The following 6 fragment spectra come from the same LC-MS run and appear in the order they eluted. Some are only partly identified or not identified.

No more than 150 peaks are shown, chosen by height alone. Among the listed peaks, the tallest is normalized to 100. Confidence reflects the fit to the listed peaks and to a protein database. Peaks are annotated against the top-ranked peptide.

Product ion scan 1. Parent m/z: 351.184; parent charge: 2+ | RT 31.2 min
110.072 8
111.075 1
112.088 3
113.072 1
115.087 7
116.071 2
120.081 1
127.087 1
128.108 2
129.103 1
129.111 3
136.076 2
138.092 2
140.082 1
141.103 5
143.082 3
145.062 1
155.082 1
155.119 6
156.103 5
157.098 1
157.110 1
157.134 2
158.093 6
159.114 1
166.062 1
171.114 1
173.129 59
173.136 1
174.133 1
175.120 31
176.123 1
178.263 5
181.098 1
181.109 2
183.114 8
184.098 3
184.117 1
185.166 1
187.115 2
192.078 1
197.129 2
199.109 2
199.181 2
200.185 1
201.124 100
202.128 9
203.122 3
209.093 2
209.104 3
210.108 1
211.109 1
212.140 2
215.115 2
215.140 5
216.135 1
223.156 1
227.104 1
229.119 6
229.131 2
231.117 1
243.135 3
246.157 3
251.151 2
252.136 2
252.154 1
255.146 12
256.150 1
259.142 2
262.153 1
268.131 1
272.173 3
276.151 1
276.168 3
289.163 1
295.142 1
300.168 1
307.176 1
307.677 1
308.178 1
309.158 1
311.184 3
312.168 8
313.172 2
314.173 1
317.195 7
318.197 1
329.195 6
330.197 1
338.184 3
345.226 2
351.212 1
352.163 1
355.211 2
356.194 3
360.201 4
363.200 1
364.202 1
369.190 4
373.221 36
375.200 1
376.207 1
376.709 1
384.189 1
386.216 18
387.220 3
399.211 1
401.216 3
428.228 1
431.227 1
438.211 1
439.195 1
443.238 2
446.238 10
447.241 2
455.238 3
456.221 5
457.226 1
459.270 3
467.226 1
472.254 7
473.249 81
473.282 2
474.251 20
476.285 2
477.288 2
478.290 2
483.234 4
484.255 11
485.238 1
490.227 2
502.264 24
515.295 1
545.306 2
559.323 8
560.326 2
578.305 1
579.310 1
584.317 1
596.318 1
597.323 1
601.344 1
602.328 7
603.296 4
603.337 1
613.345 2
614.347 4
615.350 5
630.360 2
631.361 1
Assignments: 175.120 = y1; 272.173 = y2; 329.195 = y3; 386.216 = y4; 473.249 = y5; 229.119 = b2; 157.110 = y1-H2O; 158.093 = y1-NH3; 255.146 = y2-NH3; 311.184 = y3-H2O; 312.168 = y3-NH3; 369.190 = y4-NH3; 455.238 = y5-H2O; 456.221 = y5-NH3; 201.124 = a2; 127.087 = int(GP-CO); 145.062 = int(SG); 155.082 = int(GP); 112.088 = immonium R-NH3; 176.123 = y1+i; 202.128 = a2+i; 256.150 = y2-NH3+i; 313.172 = y3-NH3+i; 330.197 = y3+i; 387.220 = y4+i; 457.226 = y5-NH3+i; 474.251 = y5+i
Match: DLSGGPR, probability 85%
Intensity explained: 46% | From protein: phosphoenolpyruvate--protein phosphotransferase (ptsP, Q2K3T0)

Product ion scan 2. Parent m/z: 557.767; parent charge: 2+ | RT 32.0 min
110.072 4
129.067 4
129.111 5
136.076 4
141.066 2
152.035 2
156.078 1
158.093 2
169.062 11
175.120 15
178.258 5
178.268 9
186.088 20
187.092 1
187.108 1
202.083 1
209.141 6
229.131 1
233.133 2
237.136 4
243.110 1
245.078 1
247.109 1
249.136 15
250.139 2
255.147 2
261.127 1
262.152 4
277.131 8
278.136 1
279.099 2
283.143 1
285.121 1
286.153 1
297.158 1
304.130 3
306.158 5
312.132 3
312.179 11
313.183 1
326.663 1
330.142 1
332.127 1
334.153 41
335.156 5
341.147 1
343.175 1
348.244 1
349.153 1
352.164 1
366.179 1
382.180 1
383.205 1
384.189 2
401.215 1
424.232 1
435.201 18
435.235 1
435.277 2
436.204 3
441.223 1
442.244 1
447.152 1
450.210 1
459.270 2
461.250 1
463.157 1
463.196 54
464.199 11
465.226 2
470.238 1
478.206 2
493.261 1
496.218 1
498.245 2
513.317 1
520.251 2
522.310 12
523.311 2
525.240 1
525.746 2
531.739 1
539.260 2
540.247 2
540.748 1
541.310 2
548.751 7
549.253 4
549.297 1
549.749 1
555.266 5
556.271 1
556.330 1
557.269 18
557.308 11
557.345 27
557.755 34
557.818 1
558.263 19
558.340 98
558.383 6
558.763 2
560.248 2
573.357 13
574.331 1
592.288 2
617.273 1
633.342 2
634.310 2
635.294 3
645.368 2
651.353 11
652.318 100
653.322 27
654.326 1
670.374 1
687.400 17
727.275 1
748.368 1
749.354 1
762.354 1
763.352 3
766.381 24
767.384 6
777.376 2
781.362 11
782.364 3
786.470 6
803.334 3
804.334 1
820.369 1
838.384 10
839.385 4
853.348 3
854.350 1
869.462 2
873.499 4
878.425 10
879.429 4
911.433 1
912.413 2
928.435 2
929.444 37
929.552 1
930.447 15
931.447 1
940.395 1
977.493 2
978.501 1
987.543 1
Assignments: nothing assigned
Match: unassigned

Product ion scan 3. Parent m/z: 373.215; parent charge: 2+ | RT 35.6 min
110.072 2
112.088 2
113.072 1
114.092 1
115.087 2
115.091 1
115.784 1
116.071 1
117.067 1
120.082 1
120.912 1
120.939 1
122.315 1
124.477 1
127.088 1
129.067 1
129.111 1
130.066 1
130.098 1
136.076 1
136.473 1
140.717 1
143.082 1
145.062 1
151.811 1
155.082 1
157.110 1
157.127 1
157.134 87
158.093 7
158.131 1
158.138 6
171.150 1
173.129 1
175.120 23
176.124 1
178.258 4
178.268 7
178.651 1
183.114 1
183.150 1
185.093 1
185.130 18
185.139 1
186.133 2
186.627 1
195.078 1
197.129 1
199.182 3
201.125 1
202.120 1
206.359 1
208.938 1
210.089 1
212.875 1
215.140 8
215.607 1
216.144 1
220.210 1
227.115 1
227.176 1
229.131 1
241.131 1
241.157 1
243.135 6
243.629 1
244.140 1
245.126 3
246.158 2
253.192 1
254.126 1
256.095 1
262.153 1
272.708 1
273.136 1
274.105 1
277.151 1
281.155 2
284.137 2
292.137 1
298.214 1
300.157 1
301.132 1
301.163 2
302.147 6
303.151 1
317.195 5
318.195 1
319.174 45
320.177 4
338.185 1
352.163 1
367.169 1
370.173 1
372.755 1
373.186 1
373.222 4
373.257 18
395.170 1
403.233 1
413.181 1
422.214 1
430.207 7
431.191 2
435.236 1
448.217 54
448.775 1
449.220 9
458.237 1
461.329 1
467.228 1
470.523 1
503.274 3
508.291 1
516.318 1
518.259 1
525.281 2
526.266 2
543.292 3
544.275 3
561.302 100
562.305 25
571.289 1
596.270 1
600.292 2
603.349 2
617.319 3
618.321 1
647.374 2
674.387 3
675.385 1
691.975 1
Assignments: 175.120 = y1; 262.153 = y2; 319.174 = y3; 448.217 = y4; 561.302 = y5; 281.155 = y5(2+); 674.387 = y6; 185.130 = b2; 298.214 = b3; 157.110 = y1-H2O; 158.093 = y1-NH3; 244.140 = y2-H2O; 245.126 = y2-NH3; 301.163 = y3-H2O; 302.147 = y3-NH3; 430.207 = y4-H2O; 431.191 = y4-NH3; 215.607 = y4-H2O(2+); 543.292 = y5-H2O; 544.275 = y5-NH3; 157.134 = a2; 117.067 = int(GS-CO); 145.062 = int(GS); 199.182 = int(II-CO); 215.140 = int(IE-CO); 227.176 = int(II); 243.135 = int(IE); 256.095 = int(EGS-H2O); 274.105 = int(EGS); 300.157 = int(IEG); 112.088 = immonium R-NH3; 158.138 = a2+i; 176.124 = y1+i; 186.133 = b2+i; 216.144 = int(IE-CO)+i; 303.151 = y3-NH3+i; 320.177 = y3+i; 449.220 = y4+i; 562.305 = y5+i; 675.385 = y6+i
Match: AIIEGSR, probability 98%
Intensity explained: 81% | From protein: Alpha-1,4 glucan phosphorylase (glgP, Q2K488)

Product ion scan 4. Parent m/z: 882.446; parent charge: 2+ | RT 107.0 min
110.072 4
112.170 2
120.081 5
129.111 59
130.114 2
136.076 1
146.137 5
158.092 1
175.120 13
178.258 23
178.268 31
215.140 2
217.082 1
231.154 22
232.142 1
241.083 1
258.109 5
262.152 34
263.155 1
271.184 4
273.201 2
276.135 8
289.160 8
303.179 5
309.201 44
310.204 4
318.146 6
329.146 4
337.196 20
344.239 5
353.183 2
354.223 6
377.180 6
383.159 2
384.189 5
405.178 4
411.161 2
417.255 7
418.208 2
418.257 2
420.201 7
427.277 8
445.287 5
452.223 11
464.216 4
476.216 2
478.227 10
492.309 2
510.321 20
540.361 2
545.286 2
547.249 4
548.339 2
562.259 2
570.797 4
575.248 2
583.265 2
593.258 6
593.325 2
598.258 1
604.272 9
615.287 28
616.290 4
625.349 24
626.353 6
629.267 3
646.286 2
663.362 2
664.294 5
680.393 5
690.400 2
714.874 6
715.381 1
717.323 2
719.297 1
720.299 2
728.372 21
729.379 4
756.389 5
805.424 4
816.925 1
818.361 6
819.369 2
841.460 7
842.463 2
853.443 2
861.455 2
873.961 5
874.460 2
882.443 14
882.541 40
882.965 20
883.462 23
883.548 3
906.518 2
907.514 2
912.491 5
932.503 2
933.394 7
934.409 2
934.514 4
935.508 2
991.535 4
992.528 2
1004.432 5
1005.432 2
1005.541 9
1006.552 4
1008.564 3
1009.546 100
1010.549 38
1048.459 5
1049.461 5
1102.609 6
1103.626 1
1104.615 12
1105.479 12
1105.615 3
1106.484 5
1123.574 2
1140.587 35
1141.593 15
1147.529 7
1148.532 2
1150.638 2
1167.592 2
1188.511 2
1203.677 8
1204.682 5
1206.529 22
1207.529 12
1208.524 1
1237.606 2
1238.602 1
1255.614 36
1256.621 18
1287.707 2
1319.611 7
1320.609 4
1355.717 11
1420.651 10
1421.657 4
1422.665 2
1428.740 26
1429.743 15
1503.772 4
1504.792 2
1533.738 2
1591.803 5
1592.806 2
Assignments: nothing assigned
Match: not identified

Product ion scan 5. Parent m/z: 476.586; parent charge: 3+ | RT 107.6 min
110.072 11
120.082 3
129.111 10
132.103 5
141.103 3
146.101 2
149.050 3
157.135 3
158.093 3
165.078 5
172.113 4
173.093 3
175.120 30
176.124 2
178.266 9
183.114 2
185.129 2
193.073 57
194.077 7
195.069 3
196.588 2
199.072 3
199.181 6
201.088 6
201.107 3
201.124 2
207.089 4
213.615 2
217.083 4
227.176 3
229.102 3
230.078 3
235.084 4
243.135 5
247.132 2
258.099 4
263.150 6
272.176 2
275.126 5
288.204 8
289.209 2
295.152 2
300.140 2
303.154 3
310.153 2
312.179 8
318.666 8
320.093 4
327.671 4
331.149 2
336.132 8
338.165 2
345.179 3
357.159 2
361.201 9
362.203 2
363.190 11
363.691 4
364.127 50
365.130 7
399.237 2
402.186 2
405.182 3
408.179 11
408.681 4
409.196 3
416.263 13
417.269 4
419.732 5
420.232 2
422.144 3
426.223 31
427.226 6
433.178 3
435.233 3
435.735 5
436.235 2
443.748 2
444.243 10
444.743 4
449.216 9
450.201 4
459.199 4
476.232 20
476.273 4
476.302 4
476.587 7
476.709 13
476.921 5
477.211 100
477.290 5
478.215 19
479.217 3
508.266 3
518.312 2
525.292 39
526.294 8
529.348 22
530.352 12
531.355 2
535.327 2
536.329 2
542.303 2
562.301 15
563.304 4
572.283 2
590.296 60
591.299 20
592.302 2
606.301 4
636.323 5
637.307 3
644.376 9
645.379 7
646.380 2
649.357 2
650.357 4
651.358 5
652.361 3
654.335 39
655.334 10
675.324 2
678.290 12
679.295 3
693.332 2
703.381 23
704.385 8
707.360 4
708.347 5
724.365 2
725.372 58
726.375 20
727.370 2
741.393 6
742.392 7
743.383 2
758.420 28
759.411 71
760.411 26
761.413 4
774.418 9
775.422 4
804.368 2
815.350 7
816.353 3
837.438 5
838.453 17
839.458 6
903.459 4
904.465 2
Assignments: nothing assigned
Match: unknown

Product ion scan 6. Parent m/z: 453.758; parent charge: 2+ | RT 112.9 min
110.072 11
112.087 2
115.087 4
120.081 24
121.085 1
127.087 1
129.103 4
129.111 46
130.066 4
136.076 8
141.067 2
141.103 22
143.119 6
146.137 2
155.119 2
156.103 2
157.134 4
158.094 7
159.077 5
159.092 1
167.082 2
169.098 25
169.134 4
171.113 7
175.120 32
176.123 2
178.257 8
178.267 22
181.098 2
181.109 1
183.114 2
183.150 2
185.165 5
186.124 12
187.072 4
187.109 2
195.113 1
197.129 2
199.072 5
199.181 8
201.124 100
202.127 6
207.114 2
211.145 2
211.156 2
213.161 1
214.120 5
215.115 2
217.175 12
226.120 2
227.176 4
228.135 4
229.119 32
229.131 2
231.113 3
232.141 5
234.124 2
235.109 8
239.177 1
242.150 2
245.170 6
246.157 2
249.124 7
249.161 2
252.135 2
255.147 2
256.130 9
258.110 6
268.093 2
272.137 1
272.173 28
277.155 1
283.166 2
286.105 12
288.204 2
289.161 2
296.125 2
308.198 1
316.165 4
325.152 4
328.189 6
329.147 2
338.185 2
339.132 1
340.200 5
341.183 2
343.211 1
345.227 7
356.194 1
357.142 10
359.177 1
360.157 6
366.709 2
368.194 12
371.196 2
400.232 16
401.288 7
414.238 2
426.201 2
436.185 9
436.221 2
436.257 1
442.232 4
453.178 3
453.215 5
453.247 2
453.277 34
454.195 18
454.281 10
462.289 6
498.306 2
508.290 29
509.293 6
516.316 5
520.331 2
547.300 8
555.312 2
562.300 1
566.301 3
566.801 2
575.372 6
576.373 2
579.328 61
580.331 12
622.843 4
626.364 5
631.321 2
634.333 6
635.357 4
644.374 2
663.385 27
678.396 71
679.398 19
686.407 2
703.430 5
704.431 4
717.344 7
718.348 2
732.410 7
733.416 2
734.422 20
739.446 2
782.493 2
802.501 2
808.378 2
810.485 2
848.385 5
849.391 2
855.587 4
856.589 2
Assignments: 175.120 = y1; 232.141 = y2; 345.227 = y3; 508.290 = y4; 579.328 = y5; 678.396 = y6; 229.119 = b2; 328.189 = b3; 158.094 = y1-NH3; 215.115 = y2-NH3; 201.124 = a2; 112.087 = immonium R-NH3; 136.076 = immonium Y; 176.123 = y1+i; 202.127 = a2+i; 509.293 = y4+i; 580.331 = y5+i; 679.398 = y6+i
Match: DIVAYLGR, probability 95%
Intensity explained: 36% | From protein: diguanylate cyclase (RHE_CH04102, Q2K2U1)

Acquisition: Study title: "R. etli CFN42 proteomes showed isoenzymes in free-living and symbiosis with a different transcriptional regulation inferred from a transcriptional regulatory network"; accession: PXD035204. Sample organism: Rhizobium etli CFN 42. Conditions of this sample: strain: CFN42; material: bacteroids from root nodules; setting: symbiosis with Phaseolus vulgaris; time: 18 days post-inoculation. The digesting enzyme was trypsin. Which instrument and fragmentation? LTQ and HCD.